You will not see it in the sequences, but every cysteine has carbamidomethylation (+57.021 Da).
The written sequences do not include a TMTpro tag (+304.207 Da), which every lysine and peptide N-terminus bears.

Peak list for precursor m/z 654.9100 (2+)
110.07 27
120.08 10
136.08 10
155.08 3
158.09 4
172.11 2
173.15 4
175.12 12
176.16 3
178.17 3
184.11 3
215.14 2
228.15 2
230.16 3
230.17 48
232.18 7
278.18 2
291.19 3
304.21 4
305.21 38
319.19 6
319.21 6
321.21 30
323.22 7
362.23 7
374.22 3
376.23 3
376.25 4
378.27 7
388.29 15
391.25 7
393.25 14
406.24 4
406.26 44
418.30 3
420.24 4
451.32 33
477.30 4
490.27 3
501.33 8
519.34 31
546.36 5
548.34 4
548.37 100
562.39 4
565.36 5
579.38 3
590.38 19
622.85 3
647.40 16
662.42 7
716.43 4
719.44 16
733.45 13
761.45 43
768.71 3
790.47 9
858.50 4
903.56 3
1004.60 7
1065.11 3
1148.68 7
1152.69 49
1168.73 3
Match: TLAGNPK
Estimated confidence: very strong, 99%
Error: -0.3 ppm | Backbone bonds with an ion: 6 of 6 | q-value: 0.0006 | Source protein: SH3 domain-binding glutamic acid-rich-like protein 3 (Sh3bgrl3, Q91VW3) | Taxon: Mus musculus | Observed mass: 1307.805 Da
Peak annotations:
| m/z | ion |
|---|---|
| 305.21 | whole tag |
| 378.27 | a1 |
| 406.26 | b1 |
| 451.32 | y1 |
| 501.33 | b2-H2O |
| 519.34 | b2 |
| 548.37 | y2 |
| 562.39 | a3 |
| 590.38 | b3 |
| 647.40 | b4 |
| 662.42 | y3 |
| 719.44 | y4 |
| 733.45 | a5 |
| 761.45 | b5 |
| 790.47 | y5 |
| 858.50 | b6 |
| 903.56 | y6 |

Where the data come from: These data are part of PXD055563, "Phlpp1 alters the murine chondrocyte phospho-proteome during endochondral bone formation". The biological material was derived from Mus musculus. Sample conditions: material: chondrocytes; extract: total protein (unenriched); fraction: 12. Enzymatic digestion was performed using trypsin. Instrument for these spectra: Orbitrap Fusion Lumos.